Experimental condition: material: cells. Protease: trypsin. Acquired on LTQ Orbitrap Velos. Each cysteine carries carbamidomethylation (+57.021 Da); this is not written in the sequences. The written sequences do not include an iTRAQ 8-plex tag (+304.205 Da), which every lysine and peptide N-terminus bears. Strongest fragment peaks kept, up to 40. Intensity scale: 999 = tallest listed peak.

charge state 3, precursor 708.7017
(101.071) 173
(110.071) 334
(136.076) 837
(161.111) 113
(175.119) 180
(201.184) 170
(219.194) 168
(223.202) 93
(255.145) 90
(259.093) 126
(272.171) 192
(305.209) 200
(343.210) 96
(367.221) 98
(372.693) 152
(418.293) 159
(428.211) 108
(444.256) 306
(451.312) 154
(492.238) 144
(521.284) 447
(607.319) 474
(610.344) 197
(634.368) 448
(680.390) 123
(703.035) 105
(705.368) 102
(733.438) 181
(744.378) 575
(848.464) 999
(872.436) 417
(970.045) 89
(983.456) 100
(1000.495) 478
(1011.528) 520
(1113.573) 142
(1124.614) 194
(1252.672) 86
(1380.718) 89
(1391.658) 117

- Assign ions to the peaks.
  101.071 is Imm-Q, 110.071 is Imm-H, 136.076 is Imm-Y, 175.119 is y1, 255.145 is y2-NH3, 272.171 is y2, 343.210 is y3, 372.693 is y6^2, 428.211 is y7-NH3^2, 444.256 is y4, 492.238 is y8-NH3^2, 521.284 is b2, 607.319 is y5, 634.368 is b3, 703.035 is precursor-NH3^3, 733.438 is b4, 744.378 is y6, 848.464 is b5, 872.436 is y7, 1000.495 is y8, 1011.528 is b6, 1113.573 is y9, 1124.614 is b7, 1252.672 is b8, 1380.718 is b9, 1391.658 is y11

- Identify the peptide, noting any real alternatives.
  - TDLVDYIQQHYTAPR | 99%

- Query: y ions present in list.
  y1, y2, y3, y4, y5, y6, y7, y8, y9 and y11.

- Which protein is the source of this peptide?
  Mitochondrial processing peptidase (PTTT1_LOCUS9758, A0A8J9S0U3), residues 198 to 212.

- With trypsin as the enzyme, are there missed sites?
  None.

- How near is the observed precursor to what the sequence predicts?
  Taking 708.7058 as the calculated m/z, the error equals -5.7 ppm.